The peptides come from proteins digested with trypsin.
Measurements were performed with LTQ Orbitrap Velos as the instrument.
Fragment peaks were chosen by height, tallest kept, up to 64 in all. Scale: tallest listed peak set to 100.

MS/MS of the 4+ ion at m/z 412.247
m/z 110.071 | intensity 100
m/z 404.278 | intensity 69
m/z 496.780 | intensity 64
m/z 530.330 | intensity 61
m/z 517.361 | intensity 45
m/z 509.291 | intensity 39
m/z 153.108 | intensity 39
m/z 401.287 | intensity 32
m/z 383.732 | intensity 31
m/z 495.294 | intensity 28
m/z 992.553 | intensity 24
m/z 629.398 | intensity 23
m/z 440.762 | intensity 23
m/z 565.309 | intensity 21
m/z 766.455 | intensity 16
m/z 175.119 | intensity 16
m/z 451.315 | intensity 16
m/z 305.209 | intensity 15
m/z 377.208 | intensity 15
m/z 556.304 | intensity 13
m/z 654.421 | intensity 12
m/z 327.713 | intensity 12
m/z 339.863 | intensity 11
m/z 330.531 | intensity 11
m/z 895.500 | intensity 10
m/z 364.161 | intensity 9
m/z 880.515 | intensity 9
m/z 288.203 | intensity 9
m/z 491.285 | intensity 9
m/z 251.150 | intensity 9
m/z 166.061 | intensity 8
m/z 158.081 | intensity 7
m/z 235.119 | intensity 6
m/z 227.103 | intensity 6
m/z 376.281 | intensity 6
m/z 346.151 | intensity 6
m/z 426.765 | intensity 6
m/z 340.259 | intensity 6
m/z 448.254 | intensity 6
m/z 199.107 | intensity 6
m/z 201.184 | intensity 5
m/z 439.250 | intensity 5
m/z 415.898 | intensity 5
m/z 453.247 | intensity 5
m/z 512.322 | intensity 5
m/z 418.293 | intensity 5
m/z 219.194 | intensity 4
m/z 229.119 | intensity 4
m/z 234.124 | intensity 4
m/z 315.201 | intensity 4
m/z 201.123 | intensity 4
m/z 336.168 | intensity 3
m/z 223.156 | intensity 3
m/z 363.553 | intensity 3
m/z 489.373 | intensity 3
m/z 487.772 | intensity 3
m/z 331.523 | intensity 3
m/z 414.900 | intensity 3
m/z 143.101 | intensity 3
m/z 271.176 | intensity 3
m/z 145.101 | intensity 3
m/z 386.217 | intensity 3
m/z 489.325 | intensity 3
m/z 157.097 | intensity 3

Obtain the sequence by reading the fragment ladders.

From precursor m/z 412.247 and charge 4+, the neutral mass comes to 1644.959 Da.

Start at 19.018 (water plus a proton) and follow the y series from the C-terminus:
y1 175.119: +156.101 = R
y2 288.203: +113.084 = L/I
y3 401.287: +113.084 = L/I
y4 530.330: +129.043 = E
y5 629.398: +99.068 = V
y6 766.455: +137.057 = H
y7 895.500: +129.045 = E
y8 992.553: +97.053 = P
MH+ exceeds the last y ion by 653.41, corresponding to a gap (residues unknown)

b series, read from the N-terminus, starting from a proton (1.007):
b1 404.278: +403.271 = V with the terminal +304.21
b2 517.361: +113.083 = L/I
b3 654.421: +137.060 = H
b5 880.515: +226.094 = a mass that would fit E + P

So the match is [iTRAQ8plex]-VIHPEHVELLR, and its mass works out to 1644.962 Da. The mass differences alone cannot distinguish L from I.

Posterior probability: 0.99
Ions assigned: imm H (110.071) | b1 (404.278) | y8++ (496.780) | y4 (530.330) | b2 (517.361) | b6++ (509.291) | y3 (401.287) | y6++ (383.732) | y8 (992.553) | y5 (629.398) | b5++ (440.762) | y9++ (565.309) | y6 (766.455) | y1 (175.119) | y9+++ (377.208) | y9-H2O++ (556.304) | b3 (654.421) | b3++ (327.713) | b6+++ (339.863) | y7 (895.500) | HPE internal (364.161) | b5 (880.515) | y2 (288.203) | b10+++ (491.285) | IH internal (251.150) | HP internal (235.119) | PE internal (227.103) | a1 (376.281) | HPE-H2O internal (346.151) | y7++ (448.254) | PE-CO internal (199.107) | y7-H2O++ (439.250) | b8+++ (415.898) | y4-H2O (512.322) | VE internal (229.119) | y5++ (315.201) | VE-CO internal (201.123) | IH-CO internal (223.156) | a2 (489.373) | y8-H2O++ (487.772) | y8+++ (331.523) | y10+++ (414.900) | y2-NH3 (271.176)